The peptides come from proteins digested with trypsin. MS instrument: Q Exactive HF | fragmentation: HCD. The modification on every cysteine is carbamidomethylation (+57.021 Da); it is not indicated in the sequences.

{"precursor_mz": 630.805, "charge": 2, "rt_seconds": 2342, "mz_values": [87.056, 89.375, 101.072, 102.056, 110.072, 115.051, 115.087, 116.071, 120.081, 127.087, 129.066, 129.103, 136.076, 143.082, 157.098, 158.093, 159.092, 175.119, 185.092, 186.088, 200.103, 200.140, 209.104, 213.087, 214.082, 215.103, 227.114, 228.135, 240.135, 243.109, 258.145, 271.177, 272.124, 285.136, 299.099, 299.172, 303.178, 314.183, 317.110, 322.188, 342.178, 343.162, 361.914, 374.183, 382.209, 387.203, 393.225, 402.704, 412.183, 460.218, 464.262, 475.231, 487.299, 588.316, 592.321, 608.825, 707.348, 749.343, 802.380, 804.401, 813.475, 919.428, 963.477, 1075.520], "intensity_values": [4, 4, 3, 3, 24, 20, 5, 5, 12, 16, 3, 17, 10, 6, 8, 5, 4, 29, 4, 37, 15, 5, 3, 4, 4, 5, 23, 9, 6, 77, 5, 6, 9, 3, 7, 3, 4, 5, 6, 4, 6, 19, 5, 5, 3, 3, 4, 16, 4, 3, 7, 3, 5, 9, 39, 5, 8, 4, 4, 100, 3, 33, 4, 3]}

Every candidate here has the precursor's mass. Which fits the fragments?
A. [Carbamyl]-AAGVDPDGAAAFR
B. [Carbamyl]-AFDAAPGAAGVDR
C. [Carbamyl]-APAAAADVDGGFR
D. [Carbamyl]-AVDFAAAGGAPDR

[Carbamyl]-AAGVDPDGAAAFR, listed as A.

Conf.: good
Matched peaks: a1+ 87.056, AG-CO internal 101.072, b1+ 115.051, AA-CO internal 115.087, immonium F 120.081, AG internal 129.066, GV-CO internal 129.103, AA internal 143.082, GV internal 157.098, a2+ 158.093, y1+ 175.119, DP-CO internal 185.092, b2+ 186.088, GAA internal 200.103, DP internal 213.087, VD internal 215.103, AGV internal 228.135, b3+ 243.109, GVD internal 272.124, a4+ 314.183, y2+ 322.188, b4+ 342.178, AGVD internal 343.162, y3+ 393.225, y8++ 402.704, PDGAA internal 412.183, y9++ 460.218, y4+ 464.262, y6+ 592.321, y7+ 707.348, y8+ 804.401, y9+ 919.428, y11+ 1075.520